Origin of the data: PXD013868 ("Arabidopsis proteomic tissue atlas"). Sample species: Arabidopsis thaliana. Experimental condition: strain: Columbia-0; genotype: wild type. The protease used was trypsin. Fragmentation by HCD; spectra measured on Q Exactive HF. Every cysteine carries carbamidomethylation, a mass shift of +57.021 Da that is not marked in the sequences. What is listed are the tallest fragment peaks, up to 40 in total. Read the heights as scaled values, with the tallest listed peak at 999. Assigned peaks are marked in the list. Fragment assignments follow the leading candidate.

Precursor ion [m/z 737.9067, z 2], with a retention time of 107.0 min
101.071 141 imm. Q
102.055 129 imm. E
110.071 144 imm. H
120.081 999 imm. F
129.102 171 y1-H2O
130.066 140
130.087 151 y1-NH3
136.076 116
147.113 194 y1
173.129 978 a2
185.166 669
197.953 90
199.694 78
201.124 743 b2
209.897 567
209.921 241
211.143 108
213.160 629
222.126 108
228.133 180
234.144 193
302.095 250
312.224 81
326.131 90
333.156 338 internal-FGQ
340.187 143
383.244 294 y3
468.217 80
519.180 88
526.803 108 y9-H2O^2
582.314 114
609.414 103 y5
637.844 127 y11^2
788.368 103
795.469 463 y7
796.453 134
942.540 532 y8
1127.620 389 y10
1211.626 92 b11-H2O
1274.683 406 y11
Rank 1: SIFGQFGELLHVK
P(correct): 99%
Modifications: none
Elemental formula: C70H107N17O18
Theoretical neutral mass: 1473.7980 Da
Mass error: +0.6 ppm
Explained intensity: 61%
Neutral mass: 1473.799 Da